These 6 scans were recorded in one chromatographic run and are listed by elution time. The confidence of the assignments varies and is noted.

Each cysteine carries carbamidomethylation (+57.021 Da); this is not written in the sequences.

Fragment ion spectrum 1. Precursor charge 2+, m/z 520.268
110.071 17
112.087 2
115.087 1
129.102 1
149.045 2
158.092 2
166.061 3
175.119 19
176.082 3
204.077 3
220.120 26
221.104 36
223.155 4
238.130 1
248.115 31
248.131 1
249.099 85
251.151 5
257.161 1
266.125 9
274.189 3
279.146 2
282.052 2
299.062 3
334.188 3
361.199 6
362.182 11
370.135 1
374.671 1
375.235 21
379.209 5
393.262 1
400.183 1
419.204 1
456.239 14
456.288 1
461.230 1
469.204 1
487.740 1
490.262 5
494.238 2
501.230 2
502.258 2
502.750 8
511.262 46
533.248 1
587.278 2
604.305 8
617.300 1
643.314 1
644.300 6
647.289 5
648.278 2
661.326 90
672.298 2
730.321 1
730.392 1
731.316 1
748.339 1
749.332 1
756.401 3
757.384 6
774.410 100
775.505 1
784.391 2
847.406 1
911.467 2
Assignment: QHLGNDTVR
Assignment confidence: 0.99
From protein: ATP synthase subunit beta (atpD, A0A857DMA9) | Position in protein: 48-56 | Measured neutral mass: 1038.521 Da
What each peak is: immonium H 110.071, immonium R-17 112.087, y1-17 158.092, y1 175.119, int HL-28 223.155, a2 238.130, b2-18 248.115, b2-17 249.099, int HL 251.151, y2-17 257.161, b2 266.125, y2 274.189, b3-18 361.199, b3-17 362.182, b7-18^2 374.671, y3 375.235, b3 379.209, int LGND 400.183, b4-17 419.204, y8^2 456.239, y4 490.262, precursor-18^2 511.262, b5-17 533.248, y5-17 587.278, y5 604.305, y6-18 643.314, y6-17 644.300, b6-18 647.289, b6-17 648.278, y6 661.326, b7-18 748.339, y7-18 756.401, y7-17 757.384, y7 774.410, b8-18 847.406, y8 911.467

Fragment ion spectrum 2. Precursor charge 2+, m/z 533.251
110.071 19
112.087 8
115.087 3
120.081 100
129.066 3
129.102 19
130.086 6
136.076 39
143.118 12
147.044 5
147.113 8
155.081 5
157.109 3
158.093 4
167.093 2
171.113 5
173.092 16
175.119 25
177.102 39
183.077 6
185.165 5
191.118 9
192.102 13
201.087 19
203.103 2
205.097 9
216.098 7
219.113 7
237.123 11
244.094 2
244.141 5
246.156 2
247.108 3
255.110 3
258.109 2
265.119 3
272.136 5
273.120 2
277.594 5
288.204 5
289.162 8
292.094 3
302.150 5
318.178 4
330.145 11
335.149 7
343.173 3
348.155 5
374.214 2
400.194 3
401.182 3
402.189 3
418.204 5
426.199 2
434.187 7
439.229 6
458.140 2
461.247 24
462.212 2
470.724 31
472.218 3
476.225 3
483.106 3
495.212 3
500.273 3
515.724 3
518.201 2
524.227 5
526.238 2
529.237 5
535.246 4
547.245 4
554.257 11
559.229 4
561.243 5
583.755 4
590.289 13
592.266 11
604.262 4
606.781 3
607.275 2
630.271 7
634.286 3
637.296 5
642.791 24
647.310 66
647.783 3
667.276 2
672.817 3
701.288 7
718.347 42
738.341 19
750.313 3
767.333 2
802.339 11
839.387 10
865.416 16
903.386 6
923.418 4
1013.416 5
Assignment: EAFAGESQAR
Assignment confidence: 0.99
From protein: Rubrerythrin family protein (GQ588_04790, A0A857DHP0) | Position in protein: 15-24 | Measured neutral mass: 1064.487 Da
What each peak is: immonium R-17 112.087, immonium F 120.081, y1-18 157.109, y1-17 158.093, a2 173.092, y1 175.119, b2-18 183.077, b2 201.087, y2 246.156, int AGE 258.109, b3-18 330.145, b3 348.155, y3 374.214, b4-18 401.182, y4 461.247, y5 590.289, y6 647.310, y7 718.347, b8-18 802.339, y8 865.416

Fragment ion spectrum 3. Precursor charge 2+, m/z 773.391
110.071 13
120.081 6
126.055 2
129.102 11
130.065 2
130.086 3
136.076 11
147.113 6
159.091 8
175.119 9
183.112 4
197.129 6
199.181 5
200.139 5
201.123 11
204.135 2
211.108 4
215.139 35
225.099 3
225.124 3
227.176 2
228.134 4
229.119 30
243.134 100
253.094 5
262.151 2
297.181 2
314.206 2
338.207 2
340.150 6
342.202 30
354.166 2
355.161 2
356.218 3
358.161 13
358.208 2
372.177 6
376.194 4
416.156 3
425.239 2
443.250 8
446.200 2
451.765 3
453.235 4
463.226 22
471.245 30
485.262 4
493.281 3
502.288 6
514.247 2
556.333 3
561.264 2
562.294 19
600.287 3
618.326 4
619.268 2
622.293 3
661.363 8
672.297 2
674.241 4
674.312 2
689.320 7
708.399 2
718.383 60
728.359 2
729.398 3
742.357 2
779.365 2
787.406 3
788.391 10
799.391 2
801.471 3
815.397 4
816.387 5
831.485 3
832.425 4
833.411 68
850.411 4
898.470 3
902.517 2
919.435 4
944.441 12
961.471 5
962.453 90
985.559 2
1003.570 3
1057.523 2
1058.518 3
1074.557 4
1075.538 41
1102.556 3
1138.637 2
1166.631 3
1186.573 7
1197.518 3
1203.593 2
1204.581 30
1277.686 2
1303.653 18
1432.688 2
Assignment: IEVEIEN(+0.98)GVVSNSR
Assignment confidence: 0.99
From protein: Nickel-dependent hydrogenase large subunit (GQ588_03000, A0A857DEJ3) | Position in protein: 20-33 | Measured neutral mass: 1544.767 Da
What each peak is: y1 175.119, int EV-28 201.123, int EV-18 211.108, a2 215.139, b2-18 225.124, int EV 229.119, b2 243.134, y2 262.151, a3 314.206, int EVE-18 340.150, b3 342.202, int EIE-18 354.166, int EVE 358.161, int EIE 372.177, y3 376.194, a4 443.250, y4-17 446.200, b4-18 453.235, y4 463.226, b4 471.245, y5 562.294, y6 661.363, y7 718.383, y8-18 815.397, y8-17 816.387, y8 833.411, y9-18 944.441, y9 962.453, y10-18 1057.523, y10-17 1058.518, y10 1075.538, y11-18 1186.573, y11 1204.581, y12 1303.653, y13 1432.688

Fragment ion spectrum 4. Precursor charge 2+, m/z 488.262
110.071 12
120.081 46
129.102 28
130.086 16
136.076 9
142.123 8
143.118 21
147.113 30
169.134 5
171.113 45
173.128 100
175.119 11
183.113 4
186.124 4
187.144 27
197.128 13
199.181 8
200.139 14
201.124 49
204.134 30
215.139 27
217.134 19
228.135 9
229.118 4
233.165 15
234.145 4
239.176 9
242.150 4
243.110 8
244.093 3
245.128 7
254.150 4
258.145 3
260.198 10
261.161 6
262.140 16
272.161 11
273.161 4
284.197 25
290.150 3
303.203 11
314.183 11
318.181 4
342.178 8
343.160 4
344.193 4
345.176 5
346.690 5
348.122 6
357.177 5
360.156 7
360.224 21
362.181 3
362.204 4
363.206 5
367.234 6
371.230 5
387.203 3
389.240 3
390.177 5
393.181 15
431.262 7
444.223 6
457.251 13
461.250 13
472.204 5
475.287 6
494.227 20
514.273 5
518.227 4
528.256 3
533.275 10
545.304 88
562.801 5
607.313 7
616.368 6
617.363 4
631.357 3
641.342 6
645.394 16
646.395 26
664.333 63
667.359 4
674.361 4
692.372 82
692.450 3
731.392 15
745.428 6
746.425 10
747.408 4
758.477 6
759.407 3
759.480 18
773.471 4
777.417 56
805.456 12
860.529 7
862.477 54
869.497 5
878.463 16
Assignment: PFDLNELK
Assignment confidence: 0.80
Measured neutral mass: 974.509 Da
What each peak is: immonium F 120.081, y1-18 129.102, y1-17 130.086, y1 147.113, a2 217.134, b2 245.128, y2 260.198, b3 360.156, y3-18 371.230, y3 389.240, y5 616.368, y6 731.392, y7 878.463

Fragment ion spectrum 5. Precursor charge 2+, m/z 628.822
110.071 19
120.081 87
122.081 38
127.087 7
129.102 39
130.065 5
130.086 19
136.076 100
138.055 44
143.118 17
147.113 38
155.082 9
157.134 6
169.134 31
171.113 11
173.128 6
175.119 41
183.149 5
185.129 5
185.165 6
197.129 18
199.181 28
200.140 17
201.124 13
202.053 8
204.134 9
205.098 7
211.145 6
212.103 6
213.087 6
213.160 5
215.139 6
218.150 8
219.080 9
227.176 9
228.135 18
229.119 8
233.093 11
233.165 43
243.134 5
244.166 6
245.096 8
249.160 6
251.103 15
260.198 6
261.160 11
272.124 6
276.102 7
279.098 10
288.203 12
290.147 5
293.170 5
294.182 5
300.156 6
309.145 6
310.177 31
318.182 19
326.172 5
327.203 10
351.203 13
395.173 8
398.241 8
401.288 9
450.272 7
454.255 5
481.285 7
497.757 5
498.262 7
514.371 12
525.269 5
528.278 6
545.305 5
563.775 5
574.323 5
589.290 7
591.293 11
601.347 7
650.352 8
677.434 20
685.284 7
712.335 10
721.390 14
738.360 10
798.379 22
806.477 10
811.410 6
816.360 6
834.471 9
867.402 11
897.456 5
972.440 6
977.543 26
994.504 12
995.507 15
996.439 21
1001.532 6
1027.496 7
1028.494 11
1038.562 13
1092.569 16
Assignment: AM(+15.99)GFLAAEVFGK
Assignment confidence: 0.98
From protein: UDP-N-acetylmuramoyl-L-alanyl-D-glutamate--2,6-diaminopimelate ligase (murE, A0A857DM54) | Position in protein: 90-101 | Measured neutral mass: 1255.629 Da
What each peak is: immonium F 120.081, y1-18 129.102, y1-17 130.086, y1 147.113, b2-64 155.082, y2 204.134, b3-64 212.103, b2 219.080, b3 276.102, y3 351.203, y4 450.272, y6 650.352, y7 721.390, y8 834.471, y10 1038.562

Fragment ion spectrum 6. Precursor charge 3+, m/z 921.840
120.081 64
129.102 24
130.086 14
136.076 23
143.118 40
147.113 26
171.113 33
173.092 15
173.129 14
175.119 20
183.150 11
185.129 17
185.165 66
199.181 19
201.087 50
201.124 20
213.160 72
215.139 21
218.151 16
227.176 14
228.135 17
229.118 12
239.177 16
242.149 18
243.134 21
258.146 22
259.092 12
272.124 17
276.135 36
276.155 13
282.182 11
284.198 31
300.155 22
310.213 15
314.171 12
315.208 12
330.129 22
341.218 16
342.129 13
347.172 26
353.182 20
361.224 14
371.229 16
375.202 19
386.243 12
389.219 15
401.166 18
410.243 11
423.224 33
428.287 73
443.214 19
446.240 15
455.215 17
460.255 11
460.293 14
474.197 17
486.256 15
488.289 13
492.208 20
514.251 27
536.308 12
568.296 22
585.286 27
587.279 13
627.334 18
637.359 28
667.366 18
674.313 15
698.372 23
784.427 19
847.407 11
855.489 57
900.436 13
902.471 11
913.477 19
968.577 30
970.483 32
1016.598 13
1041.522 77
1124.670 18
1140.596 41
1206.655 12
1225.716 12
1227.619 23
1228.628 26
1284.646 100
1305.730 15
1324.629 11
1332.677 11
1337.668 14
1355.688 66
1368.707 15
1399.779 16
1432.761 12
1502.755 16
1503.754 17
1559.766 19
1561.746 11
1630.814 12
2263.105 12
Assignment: AEELALAPEDILVSSTGVIGQELPLAK
Assignment confidence: 0.99
From protein: Arginine biosynthesis bifunctional protein ArgJ (argJ, A0A857DGR3) | Position in protein: 105-131 | Measured neutral mass: 2762.498 Da
What each peak is: y1-18 129.102, y1-17 130.086, y1 147.113, a2 173.092, b2 201.087, y2-17 201.124, y2 218.151, int TGV 258.146, int LAP 282.182, int ELA 314.171, b3 330.129, int PED 342.129, int TGVI 371.229, y4 428.287, b4 443.214, int PEDI 455.215, a5 486.256, b5 514.251, int PEDIL 568.296, b6 627.334, int PEDILV 667.366, b7 698.372, y8 855.489, y9 968.577, y11 1124.670, y12 1225.716, y14 1399.779

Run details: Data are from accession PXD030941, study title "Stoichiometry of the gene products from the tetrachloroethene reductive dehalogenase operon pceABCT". Origin (species): Dehalobacter restrictus. Cleaved with trypsin. These are HCD spectra acquired on Orbitrap Exploris 480.